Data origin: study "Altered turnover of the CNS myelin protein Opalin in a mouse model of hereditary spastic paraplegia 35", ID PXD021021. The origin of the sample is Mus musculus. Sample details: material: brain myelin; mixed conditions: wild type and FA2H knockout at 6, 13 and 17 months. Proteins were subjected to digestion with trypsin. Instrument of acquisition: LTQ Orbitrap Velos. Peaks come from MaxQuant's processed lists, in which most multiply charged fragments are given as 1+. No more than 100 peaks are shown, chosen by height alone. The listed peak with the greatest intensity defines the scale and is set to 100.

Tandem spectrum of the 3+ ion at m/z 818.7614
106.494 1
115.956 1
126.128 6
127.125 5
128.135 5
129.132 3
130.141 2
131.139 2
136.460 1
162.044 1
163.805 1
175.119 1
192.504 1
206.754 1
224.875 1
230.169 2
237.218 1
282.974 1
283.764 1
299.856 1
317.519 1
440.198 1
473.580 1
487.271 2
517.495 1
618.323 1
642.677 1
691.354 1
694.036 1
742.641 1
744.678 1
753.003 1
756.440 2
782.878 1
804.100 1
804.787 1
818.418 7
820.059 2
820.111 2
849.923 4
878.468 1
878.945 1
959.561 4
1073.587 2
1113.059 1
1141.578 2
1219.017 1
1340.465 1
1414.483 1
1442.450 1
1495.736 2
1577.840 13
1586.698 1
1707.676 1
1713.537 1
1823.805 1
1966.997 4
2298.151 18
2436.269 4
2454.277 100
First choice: (+229.16)-AADK(+229.16)DTC(+71.04)FSTEGPNLVTR [90%]
PTMs: a TMT 6/10/11-plex tag on the N-terminus, a TMT 6/10/11-plex tag on K4 and propionamide on C7
Molecular formula: C99[13C]8H174N26[15N]2O35S
Monoisotopic mass: 2453.2626 Da
Error: -0.1 ppm
Cleavages seen: 6 of 17
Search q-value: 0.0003
Protein: Albumin (Alb, P07724)
Neutral mass: 2453.262 Da
Explained peaks: precursor at 2454.277; reporter at 126.128; reporter at 127.125; reporter at 128.135; b5 at 959.561; b14 at 1966.997; b11 2+ at 849.923; reporter at 129.132; tag ion at 230.169; y13 at 1495.736; reporter at 130.141; reporter at 131.139; b3 at 487.271; y7 at 756.440; y1 at 175.119; b8 2+ at 691.354